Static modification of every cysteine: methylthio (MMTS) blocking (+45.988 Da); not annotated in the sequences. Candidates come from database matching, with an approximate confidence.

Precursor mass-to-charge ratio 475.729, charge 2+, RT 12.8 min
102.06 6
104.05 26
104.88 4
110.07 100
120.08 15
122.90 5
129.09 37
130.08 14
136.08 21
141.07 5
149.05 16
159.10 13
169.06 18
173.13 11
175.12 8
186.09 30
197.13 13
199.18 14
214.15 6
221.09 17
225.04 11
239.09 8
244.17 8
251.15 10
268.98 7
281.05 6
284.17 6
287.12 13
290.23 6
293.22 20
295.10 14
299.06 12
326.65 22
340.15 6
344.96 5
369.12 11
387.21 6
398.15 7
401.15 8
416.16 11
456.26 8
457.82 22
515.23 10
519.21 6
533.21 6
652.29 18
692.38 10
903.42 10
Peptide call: GQIHVEHM
Estimated probability: 0.98
Mods: none | Chemical formula: C40H63N13O12S | Explained intensity: 39% | Bond coverage: 5 of 7 | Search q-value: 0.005 | Order taken from the database: G1-Q2, H7-M8
Annotated peaks: imm(E) = 102.06; imm(M) = 104.05; imm(H) = 110.07; b_2-NH3 = 169.06; b_2 = 186.09; y_2 = 287.12; y_5²⁺ = 326.65; y_3-H2O = 398.15; y_3 = 416.16; y_4 = 515.23; y_5 = 652.29

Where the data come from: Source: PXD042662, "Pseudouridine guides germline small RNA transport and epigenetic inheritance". Sample species: Arabidopsis thaliana. The sample: extract: anti-GFP immunoprecipitation. Peptides were generated by digestion with trypsin. The spectra were recorded on Orbitrap Exploris 480.